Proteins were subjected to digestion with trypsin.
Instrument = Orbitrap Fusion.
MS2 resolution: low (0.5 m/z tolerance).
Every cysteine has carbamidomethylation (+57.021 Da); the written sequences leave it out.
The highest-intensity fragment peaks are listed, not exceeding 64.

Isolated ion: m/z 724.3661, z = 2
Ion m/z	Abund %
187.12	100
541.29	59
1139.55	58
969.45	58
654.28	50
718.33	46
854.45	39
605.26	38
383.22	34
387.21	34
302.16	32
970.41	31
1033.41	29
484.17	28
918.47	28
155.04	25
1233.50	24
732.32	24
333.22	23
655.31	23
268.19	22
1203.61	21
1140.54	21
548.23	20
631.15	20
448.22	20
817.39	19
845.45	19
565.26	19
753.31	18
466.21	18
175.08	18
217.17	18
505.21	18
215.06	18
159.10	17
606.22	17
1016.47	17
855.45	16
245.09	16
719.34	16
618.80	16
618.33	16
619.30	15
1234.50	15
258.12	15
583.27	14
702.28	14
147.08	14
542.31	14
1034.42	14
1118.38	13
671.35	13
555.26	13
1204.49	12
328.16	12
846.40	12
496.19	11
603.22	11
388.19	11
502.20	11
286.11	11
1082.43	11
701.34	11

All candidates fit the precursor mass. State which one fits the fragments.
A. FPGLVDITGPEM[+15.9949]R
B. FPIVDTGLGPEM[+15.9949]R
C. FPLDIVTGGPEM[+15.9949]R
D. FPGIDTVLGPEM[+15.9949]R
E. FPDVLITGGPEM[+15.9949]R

D, that is, FPGIDTVLGPEM[+15.9949]R.

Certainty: 99%
Labelled peaks: y1 at 175.08, y4 at 548.23, y5 at 605.26, y6 at 718.33, y7 at 817.39, y8 at 918.47, y9 at 1033.41, y11 at 1203.61, b2 at 245.09, b3 at 302.16, b6 at 631.15, y6-NH3 at 701.34, y9-NH3 at 1016.47, a2 at 217.17, a4 at 387.21, a5 at 502.20, y5 13C at 606.22, y6 13C at 719.34, y9 13C at 1034.42, y11 13C at 1204.49